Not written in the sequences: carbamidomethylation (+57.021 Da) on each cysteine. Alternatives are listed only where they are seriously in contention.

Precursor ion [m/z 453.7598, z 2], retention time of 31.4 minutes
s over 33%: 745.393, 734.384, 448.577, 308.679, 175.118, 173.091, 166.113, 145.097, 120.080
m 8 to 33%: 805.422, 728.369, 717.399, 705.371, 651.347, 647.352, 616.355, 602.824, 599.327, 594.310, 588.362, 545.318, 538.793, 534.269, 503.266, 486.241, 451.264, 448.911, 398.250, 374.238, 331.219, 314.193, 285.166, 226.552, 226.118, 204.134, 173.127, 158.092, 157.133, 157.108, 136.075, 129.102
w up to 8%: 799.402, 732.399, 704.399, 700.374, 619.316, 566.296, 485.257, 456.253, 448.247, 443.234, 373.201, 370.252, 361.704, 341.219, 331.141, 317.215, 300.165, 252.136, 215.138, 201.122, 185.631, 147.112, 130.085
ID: AIRDYLR (90%)
Calculated monoisotopic mass: 905.5083 Da
Precursor error: -3.6 ppm
Protein: NADPH-dependent glutamate synthase beta chain-like oxidoreductase (Ferpe_2010, H9UEW4)
Order taken from the database: A1-R3
Peaks accounted for:
* 175.118 = y1
* 451.264 = y3
* 566.296 = y4
* 456.253 = b4
* 619.316 = b5
* 732.399 = b6
* 157.108 = y1-H2O
* 158.092 = y1-NH3
* 157.133 = a2
* 136.075 = Y immonium
Likely also present: TASLCGLGK (2+, m/z 453.74): y1 147.112, b2 173.091, y2 204.134, y3 317.215, y4 374.238, y5 534.269, y6 647.352, y7 734.384, y8 805.422

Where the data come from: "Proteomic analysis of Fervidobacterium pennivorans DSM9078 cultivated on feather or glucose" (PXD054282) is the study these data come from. Sampled organism(s): Fervidobacterium pennivorans DSM 9078. The sample: strain: DSM 9078; genome: CP003260. The protease here was trypsin. Analysis was carried out on Orbitrap Exploris 480.